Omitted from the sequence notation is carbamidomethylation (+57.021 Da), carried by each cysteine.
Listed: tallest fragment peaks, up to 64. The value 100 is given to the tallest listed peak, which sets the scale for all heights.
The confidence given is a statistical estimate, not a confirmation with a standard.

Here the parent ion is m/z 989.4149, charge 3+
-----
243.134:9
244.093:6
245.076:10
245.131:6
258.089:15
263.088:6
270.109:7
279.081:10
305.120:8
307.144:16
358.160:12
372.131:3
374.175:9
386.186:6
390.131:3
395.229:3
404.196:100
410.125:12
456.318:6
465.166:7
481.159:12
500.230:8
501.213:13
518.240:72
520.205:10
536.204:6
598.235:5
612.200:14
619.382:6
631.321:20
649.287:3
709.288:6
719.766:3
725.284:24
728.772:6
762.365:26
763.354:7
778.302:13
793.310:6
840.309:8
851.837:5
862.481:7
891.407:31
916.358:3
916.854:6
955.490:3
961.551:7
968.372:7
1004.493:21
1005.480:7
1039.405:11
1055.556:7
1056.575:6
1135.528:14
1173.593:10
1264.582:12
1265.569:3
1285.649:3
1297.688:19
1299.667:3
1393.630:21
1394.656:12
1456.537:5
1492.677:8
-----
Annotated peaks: y2 = 307.144; y3 = 404.196; y4 = 518.240; y5 = 631.321; y6 = 762.365; y7 = 891.407; y8 = 1004.493; y9 = 1135.528; y10 = 1264.582; y11 = 1393.630; y12 = 1492.677; b2 = 279.081; b3 = 410.125; b4 = 481.159; b5 = 612.200; b6 = 725.284; b7 = 840.309; b8 = 968.372; b9 = 1039.405; y3-H2O = 386.186; y4-H2O = 500.230; y4-NH3 = 501.213; b13-H2O = 1456.537; internal LE = 243.134; internal DQ = 244.093; internal MI = 245.131; internal PC = 258.089; internal MM = 263.088; internal VEE = 358.160; internal NPC = 372.131; internal EML = 374.175; internal EEM = 390.131; internal MMAM = 465.166
Peptide matches:
1. M(+15.99)MMAMIDQACSSTVEEMLEMLNPCK | toss-up, 45%
2. MMM(+15.99)AMIDQACSSTVEEMLEMLNPCK | long shot, 35%
3. MM(+15.99)MAMIDQACSSTVEEMLEMLNPCK | long shot, 15%
Protein: Uncharacterized protein (PSYICH_LOCUS2983, A0A9P0CMK9)

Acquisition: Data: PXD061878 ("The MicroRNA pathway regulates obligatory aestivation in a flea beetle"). The sample was sourced from Psylliodes chrysocephalus. Conditions of this sample: material: whole body, adult females (pool of 4). Enzymatic digestion was performed using trypsin. MS/MS on Q Exactive, fragmentation by HCD.